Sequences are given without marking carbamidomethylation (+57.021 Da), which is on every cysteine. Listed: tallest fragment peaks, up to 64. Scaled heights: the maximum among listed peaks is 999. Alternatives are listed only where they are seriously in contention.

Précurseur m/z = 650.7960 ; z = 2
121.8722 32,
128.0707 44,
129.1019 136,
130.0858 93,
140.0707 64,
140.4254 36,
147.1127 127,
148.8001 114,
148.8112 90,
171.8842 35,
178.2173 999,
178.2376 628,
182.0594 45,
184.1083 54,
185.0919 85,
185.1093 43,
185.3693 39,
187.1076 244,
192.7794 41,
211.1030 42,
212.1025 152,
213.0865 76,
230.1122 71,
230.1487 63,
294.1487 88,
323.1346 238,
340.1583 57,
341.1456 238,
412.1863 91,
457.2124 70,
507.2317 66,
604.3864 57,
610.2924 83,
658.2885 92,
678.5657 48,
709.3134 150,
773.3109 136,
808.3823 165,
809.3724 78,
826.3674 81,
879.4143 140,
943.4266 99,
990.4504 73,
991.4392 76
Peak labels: 147.11 -> y1 | 294.15 -> y2 | 457.21 -> y3 | 658.29 -> y5 | 773.31 -> y6 | 943.43 -> y8 | 230.11 -> b2 | 129.10 -> y1-H2O | 130.09 -> y1-NH3 | 230.15 -> y2-CH4SO | 709.31 -> y6-CH4SO | 808.38 -> y7-CH4SO | 212.10 -> b2-H2O | 213.09 -> b2-NH3 | 340.16 -> b3-H2O | 341.15 -> b3-NH3 | 412.19 -> b4-NH3 | 826.37 -> b8-H2O
Sequence: QTQAVDNSYM(ox)K (99%)
Modified residues: oxidation on M10
Molecular formula: C53H85N15O21S
Calculated mass: 1299.5765 Da
Precursor mass error: +0.7 ppm
Cleavages seen: 7 of 10
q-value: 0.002
Observed mass: 1299.577 Da

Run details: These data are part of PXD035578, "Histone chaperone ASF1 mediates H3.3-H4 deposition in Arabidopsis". The sample derives from Arabidopsis thaliana. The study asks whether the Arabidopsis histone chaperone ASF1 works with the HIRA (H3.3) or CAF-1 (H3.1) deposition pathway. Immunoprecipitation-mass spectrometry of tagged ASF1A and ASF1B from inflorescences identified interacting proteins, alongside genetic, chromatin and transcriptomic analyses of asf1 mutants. Recorded for this sample: strain: Col-0; method: IP-MS, 140 min gradient, Orbitrap. The enzyme used for digestion was trypsin. The fragments were produced by HCD.